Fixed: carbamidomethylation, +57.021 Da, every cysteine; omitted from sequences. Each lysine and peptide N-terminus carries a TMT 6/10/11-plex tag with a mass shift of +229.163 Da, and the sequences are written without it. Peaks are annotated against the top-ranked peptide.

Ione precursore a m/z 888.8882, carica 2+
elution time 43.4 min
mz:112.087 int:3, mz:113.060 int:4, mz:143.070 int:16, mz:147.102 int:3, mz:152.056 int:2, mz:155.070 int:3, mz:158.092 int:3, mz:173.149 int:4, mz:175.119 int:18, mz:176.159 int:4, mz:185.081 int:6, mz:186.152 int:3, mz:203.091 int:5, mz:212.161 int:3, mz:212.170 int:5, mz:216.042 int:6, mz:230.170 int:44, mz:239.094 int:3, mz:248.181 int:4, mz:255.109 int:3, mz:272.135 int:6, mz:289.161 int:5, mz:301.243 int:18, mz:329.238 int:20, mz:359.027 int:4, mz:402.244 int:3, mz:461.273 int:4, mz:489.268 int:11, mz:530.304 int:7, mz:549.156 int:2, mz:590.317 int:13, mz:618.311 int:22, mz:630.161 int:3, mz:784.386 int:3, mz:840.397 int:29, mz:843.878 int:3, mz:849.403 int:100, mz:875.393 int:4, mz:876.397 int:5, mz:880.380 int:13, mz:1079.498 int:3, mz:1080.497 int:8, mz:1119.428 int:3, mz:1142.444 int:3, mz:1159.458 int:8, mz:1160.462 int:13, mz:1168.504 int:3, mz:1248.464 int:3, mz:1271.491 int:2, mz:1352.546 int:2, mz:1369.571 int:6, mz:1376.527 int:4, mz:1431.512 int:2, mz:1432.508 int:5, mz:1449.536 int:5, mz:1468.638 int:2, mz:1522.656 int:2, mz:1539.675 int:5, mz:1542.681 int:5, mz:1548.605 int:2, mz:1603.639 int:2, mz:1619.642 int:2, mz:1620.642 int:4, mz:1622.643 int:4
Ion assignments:
  175.119 y1 +R
  289.161 y2 +N
  402.244 y3 +L
  530.304 y4 +Q
  1159.458 y8
  329.238 b1 +V
  489.268 b2 +C
  618.311 b3 +E
  875.393 b5 +PC
  158.092 y1-NH3
  272.135 y2-NH3
  1431.512 y10-NH3
  301.243 a1
  461.273 a2
  590.317 a3
  630.161 internal EPCY[+79.9663]
  112.087 immonium R-NH3
  216.042 immonium Y(ph)
  230.170 cleaved tag
Best match: VCEPCY[+79.9663]EQLNR
Posterior probability: 0.99
Modifications: phosphorylation on Y6 | Formula: C68[13C]4H115N19[15N]O26PS2 | Calculated mass: 1775.7575 Da | Error: +2.4 ppm | Intensity explained: 39% | Bonds covered: 8 of 10 | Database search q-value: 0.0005 | Precursor neutral mass: 1775.762 Da | Residues whose order the peaks leave open: P4-C5, Y6-E7

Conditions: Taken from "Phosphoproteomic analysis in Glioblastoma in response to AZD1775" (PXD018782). Sample source (organism): Homo sapiens. Sample details: strain: patient-derived xenograft line GBM84; material: glioblastoma xenograft tumour tissue; health: glioblastoma; method: TMT10plex labelling. The peptides come from proteins digested with trypsin. Fragmentation by HCD.